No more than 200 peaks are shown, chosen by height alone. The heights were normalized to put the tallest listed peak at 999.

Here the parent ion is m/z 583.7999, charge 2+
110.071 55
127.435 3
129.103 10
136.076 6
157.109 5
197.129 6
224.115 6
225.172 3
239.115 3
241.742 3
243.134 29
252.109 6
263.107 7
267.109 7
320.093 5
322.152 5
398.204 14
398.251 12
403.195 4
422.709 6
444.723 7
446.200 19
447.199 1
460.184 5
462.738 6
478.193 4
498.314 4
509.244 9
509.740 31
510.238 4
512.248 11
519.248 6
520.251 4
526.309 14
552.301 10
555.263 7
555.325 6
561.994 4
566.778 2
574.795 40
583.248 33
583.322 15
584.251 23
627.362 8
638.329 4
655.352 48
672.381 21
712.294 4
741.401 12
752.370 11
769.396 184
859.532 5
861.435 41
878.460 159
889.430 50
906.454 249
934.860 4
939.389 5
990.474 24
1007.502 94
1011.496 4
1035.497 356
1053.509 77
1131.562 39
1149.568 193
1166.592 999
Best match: RLQQENHEL, probability 99%
Modifications: none; Calculated monoisotopic mass: 1165.5840 Da; Share of listed intensity explained: 79%; Bond coverage: 6 of 8; Order taken from the database: R1-Q3
Peaks accounted for:
398.204 y3
512.248 y4
398.251 b3
526.309 b4
655.352 b5
769.396 b6
906.454 b7
1035.497 b8
243.134 y2-H2O
638.329 b5-NH3
752.370 b6-NH3
889.430 b7-NH3
444.723 b7-H2O++
509.244 b8-H2O++
509.740 b8-NH3++
498.314 a4
627.362 a5
741.401 a6
878.460 a7
1007.502 a8
574.795 precursor-H2O++
1166.592 precursor
110.071 imm(H)
510.238 b8-NH3++ isotope

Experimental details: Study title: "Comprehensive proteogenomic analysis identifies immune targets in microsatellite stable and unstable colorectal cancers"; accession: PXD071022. Organism(s): Homo sapiens. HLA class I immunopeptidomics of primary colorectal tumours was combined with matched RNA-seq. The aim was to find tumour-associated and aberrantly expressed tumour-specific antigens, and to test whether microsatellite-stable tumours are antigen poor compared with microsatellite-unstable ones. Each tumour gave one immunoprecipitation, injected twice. Sample conditions: material: primary tumor tissue (colon); clinical group: colorectal adenocarcinoma; extract: HLA class I peptides (W6/32 immunoprecipitation). The spectra come from peptides that were not subjected to protease digestion. Measured on Orbitrap Ascend.